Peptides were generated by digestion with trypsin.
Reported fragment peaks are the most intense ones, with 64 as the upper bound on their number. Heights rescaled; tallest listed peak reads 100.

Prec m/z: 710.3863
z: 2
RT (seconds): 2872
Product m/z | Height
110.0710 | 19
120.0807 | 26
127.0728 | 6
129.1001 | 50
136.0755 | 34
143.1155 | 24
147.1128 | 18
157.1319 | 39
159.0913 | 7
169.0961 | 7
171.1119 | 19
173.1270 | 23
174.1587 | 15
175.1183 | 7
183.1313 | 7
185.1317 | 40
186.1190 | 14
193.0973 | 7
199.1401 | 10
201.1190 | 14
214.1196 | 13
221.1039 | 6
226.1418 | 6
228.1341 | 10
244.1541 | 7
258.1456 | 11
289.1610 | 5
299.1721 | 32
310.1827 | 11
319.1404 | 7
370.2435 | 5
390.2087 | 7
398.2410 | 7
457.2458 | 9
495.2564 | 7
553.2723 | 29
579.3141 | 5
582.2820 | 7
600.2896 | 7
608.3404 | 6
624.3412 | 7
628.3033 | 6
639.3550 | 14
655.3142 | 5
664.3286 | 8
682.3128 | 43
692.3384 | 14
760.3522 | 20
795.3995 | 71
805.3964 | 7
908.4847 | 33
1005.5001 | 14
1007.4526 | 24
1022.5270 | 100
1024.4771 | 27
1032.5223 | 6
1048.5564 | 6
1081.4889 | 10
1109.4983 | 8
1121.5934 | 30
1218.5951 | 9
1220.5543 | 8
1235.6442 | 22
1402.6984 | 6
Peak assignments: [(175.12, "y1"), (289.16, "y3"), (390.21, "y4"), (553.27, "y5"), (682.31, "y6"), (795.40, "y7"), (908.48, "y8"), (1022.53, "y9"), (1121.59, "y10"), (1235.64, "y11"), (185.13, "b2"), (299.17, "b3"), (398.24, "b4"), (1005.50, "y9-17"), (1218.60, "y11-17"), (495.26, "b5-17"), (608.34, "b6-17"), (157.13, "a2"), (370.24, "a4"), (214.12, "internal-NV"), (228.13, "internal-LN"), (136.08, "Imm-Y")]
Shortlist:
1) ALNVNLLEYTGGR, probability 99%
Mods: none
Molecular formula: C62H102N18O20
Theoretical neutral mass: 1418.7518 Da
Precursor mass error: +4.4 ppm